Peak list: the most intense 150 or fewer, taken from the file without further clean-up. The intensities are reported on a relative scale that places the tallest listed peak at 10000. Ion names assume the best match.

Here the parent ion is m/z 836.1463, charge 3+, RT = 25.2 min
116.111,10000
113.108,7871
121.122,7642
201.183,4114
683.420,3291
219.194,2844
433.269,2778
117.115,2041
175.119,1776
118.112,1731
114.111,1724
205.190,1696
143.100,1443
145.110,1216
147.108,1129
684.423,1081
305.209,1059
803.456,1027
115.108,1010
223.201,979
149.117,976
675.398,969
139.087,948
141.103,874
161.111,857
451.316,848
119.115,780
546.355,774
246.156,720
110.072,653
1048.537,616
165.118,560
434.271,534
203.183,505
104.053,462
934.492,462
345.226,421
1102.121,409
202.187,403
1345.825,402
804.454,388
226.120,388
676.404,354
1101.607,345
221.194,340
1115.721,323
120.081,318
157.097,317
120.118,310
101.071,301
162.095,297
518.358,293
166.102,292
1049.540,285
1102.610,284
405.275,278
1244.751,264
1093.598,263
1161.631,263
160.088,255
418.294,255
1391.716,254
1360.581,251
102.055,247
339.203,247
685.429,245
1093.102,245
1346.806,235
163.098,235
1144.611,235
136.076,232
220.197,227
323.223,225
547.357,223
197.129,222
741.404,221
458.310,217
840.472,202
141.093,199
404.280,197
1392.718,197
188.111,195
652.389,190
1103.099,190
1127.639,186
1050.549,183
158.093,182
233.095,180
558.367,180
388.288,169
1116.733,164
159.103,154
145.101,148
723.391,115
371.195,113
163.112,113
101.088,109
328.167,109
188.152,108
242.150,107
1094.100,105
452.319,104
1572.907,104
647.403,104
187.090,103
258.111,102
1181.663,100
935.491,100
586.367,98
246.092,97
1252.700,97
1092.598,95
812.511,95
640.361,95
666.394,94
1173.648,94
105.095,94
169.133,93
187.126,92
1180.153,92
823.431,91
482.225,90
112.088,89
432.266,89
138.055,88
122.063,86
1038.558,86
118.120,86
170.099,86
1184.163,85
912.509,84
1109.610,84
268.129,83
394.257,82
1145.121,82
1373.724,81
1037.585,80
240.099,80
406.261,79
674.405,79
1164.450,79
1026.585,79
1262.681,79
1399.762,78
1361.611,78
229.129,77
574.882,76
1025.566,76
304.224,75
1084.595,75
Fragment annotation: imm. Q 101.071 | imm. E 102.055 | imm. M 104.053 | imm. R-NH3 112.088 | reporter ion 113.108 | reporter ion 114.111 | reporter ion 115.108 | reporter ion 116.111 | reporter ion 117.115 | reporter ion 118.112 | reporter ion 118.120 | reporter ion 119.115 | reporter ion 120.118 | reporter ion 121.122 | y1-NH3 158.093 | y1 175.119 | y2-NH3 229.129 | y2 246.156 | int. PQL 339.203 | y3 345.226 | int. LEQ 371.195 | a1 405.275 | b1 433.269 | b1 isotope 434.271 | y4 458.310 | a2 518.358 | b2 546.355 | b2 isotope 547.357 | y7^2 558.367 | y5 586.367 | a3 647.403 | y6-NH3 666.394 | b3 675.398 | b3 isotope 676.404 | y6 683.420 | y6 isotope 684.423 | y6 2nd isotope 685.429 | b4 803.456 | b4 isotope 804.454 | b10^2 912.509 | b5 934.492 | b5 isotope 935.491 | y15^2 1037.585 | b6 1048.537 | b6 isotope 1049.540 | b6 2nd isotope 1050.549 | y7 1115.721 | y7 isotope 1116.733 | b7-NH3 1144.611 | b7 1161.631 | y8 1244.751 | b8 1262.681 | y9 1345.825 | b9-H2O 1373.724 | b9 1391.716 | b9 isotope 1392.718
Putative peptide: (itraq8)-QLEQMNLTEK(itraq8)PQLVAR
Confidence: near certain
Modifications: an iTRAQ 8-plex tag on the N-terminus and an iTRAQ 8-plex tag on K10; Calculated mass: 2505.4199 Da; Mass error: -1.1 ppm; Intensity explained: 62%; Bond coverage: 15 of 15; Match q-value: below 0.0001

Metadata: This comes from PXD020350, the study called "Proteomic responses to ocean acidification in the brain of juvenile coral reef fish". The sample material stems from Acanthochromis polyacanthus. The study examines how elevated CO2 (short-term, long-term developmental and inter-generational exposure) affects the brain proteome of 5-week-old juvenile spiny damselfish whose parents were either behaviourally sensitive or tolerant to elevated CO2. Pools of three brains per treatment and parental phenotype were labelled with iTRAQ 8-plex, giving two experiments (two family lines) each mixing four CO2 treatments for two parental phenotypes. Whole brain proteins from AllPrep flow-through, acetone precipitated, urea lysis, trypsin digestion, Sep-Pak desalting, iTRAQ 8-plex labelling of pooled samples, SCX fractionation into 15 fractions, nanoLC-MS/MS on Q Exactive HF, positive mode, top-10 HCD, three technical replicates. Sample details: material: whole brain; time: juvenile, 5 weeks old; extract: protein, tryptic peptides, SCX fractionated; mixed channels: control and elevated CO2 (short-term, long-term, inter-generational) for sensitive and tolerant parental phenotypes. Digestion was done with trypsin. Tandem mass spectra were obtained on Q Exactive HF.